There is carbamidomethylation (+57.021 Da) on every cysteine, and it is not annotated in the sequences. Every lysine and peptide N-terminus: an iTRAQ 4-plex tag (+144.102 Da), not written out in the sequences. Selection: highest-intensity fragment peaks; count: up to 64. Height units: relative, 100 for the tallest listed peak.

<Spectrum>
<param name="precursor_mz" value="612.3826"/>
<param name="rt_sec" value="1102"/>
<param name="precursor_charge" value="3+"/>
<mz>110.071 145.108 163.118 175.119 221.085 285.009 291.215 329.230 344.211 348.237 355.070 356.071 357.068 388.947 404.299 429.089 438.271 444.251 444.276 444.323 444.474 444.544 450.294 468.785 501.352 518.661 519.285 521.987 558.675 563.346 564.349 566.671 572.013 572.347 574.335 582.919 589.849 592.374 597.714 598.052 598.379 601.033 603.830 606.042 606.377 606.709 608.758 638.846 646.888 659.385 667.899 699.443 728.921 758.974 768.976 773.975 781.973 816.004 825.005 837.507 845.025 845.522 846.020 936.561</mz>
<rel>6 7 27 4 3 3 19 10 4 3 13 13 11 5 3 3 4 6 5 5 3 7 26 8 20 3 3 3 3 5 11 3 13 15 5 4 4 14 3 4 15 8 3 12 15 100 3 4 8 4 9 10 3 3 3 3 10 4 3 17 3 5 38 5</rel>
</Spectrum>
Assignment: HRKPELERPIK [0.99]
Modified residues: only the fixed ones; Theoretical neutral mass: 1834.1267 Da; Explained intensity: 44%; Backbone bonds with an ion: 8 of 10; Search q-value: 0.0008; Taxon: Homo sapiens; Precursor neutral mass: 1834.126 Da; Order taken from the database: P4-E5, L6-E7
Fragment assignments:
606.709  prec-17(3+)
450.294  y6(2+)
501.352  y3
291.215  y1
606.377  prec-18(3+)
329.230  y4(2+)
699.443  y9(2+)
667.899  b8(2+)
468.785  b5(2+)
145.108  tag ion
110.071  Imm-H
563.346  y8(2+)
936.561  b5
659.385  b8-17(2+)
589.849  b7(2+)
438.271  b2
768.976  y10-17(2+)
404.299  y2
518.661  y10(3+)

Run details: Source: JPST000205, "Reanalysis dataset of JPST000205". Species: Homo sapiens. The sample: strain: HCT116; material: cells; health: colorectal cancer; itraq mix: metastatic clone (116, 117) vs non-metastatic parent clone (114, 115). Protein digestion was performed with trypsin. Which instrument? LTQ Orbitrap Velos.